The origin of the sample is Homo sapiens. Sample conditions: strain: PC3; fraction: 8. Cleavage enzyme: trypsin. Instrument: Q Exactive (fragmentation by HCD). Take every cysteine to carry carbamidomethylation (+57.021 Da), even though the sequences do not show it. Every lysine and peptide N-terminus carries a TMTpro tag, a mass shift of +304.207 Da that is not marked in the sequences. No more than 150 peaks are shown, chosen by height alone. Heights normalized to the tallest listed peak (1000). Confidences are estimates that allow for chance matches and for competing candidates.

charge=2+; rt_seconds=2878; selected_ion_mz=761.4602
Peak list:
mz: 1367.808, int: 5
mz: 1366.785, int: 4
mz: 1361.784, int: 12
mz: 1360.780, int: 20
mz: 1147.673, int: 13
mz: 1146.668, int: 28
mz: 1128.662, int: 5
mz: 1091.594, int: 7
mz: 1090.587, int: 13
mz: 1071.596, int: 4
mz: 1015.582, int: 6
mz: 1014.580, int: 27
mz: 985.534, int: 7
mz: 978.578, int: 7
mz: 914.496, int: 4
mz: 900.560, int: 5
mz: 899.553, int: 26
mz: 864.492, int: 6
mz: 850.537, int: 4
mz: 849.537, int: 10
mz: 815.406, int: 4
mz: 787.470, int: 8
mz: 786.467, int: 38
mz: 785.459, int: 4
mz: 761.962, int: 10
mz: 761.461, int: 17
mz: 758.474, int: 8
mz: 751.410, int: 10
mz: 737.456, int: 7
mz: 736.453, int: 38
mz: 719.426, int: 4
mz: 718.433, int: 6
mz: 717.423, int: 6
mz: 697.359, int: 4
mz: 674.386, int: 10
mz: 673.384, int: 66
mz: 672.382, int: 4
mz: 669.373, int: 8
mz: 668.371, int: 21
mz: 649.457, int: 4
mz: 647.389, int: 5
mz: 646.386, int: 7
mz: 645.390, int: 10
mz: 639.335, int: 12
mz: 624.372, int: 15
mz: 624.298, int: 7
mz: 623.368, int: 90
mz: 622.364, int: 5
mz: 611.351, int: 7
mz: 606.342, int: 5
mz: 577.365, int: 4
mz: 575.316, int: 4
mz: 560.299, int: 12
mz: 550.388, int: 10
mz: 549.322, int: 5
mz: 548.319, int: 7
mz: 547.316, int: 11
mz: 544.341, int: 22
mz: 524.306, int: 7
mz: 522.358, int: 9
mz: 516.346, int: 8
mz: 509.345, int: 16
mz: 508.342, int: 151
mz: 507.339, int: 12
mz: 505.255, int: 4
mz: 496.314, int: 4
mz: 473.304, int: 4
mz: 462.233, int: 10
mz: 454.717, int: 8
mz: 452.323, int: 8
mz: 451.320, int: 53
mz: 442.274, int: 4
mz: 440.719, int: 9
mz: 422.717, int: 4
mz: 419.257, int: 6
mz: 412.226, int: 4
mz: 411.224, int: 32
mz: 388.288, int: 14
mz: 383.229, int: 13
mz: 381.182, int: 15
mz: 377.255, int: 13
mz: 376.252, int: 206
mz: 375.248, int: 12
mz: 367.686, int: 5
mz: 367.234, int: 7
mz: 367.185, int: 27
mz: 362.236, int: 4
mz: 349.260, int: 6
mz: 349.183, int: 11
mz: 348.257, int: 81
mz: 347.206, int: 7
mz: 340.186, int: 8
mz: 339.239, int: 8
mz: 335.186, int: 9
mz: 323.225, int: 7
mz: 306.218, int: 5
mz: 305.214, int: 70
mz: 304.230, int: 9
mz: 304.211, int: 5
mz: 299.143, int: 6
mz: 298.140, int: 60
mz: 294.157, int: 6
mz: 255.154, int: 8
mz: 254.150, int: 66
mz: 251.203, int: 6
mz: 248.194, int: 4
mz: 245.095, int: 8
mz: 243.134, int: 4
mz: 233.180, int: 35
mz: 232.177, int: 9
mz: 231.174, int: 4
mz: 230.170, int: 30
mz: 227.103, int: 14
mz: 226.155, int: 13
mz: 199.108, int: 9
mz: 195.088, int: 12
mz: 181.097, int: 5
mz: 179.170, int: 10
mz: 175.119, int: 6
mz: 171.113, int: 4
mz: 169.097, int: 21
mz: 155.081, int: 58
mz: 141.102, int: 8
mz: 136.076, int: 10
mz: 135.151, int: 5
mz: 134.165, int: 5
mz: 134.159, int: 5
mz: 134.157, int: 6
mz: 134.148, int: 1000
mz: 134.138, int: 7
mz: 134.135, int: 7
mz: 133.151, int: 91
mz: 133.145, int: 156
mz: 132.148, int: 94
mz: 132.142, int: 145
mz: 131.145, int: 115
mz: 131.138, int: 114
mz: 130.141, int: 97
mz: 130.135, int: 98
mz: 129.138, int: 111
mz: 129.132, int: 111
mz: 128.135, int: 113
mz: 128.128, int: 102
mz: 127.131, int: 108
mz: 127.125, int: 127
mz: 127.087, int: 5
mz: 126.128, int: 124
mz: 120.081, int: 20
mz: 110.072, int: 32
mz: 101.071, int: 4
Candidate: APAEILN[+0.9840]GK
Reliability: 0.99
Modifications: deamidation on N7; Elemental formula: C56[13C]14H118N12[15N]4O20; Calculated mass: 1520.9059 Da; Error: -0.1 ppm; Share of listed intensity explained: 82%; Backbone bonds with an ion: 8 of 8; Source protein: C-1-tetrahydrofolate synthase, cytoplasmic (MTHFD1, P11586); Organism: Homo sapiens; Residues the ladder does not order: none
Assignments: 126.128 = reporter ion; 127.125 = reporter ion; 127.131 = reporter ion; 128.128 = reporter ion; 128.135 = reporter ion; 129.132 = reporter ion; 129.138 = reporter ion; 130.135 = reporter ion; 130.141 = reporter ion; 131.138 = reporter ion; 131.145 = reporter ion; 132.142 = reporter ion; 132.148 = reporter ion; 133.145 = reporter ion; 133.151 = reporter ion; 134.148 = reporter ion; 134.157 = reporter ion; 134.159 = reporter ion; 135.151 = reporter ion; 141.102 = internal PA-CO; 169.097 = internal PA; 243.134 = internal EI; 298.140 = internal PAE; 299.143 = internal PAE isotope; 305.214 = intact tag; 306.218 = intact tag isotope; 348.257 = a1; 349.260 = a1 isotope; 376.252 = b1; 377.255 = b1 isotope; 411.224 = internal PAEI; 412.226 = internal PAEI isotope; 451.320 = y1; 452.323 = y1 isotope; 473.304 = b2; 508.342 = y2; 509.345 = y2 isotope; 516.346 = a3; 524.306 = internal PAEIL; 544.341 = b3; 606.342 = y3-NH3; 623.368 = y3; 624.372 = y3 isotope; 639.335 = internal PAEILN[+0.9840]; 645.390 = a4; 673.384 = b4; 674.386 = b4 isotope; 719.426 = y4-NH3; 736.453 = y4; 737.456 = y4 isotope; 758.474 = a5; 761.461 = parent++; 761.962 = parent++ isotope; 786.467 = b5; 787.470 = b5 isotope; 849.537 = y5; 850.537 = y5 isotope; 899.553 = b6; 900.560 = b6 isotope; 978.578 = y6; 1014.580 = b7; 1015.582 = b7 isotope; 1071.596 = b8; 1128.662 = y8-H2O; 1146.668 = y8; 1147.673 = y8 isotope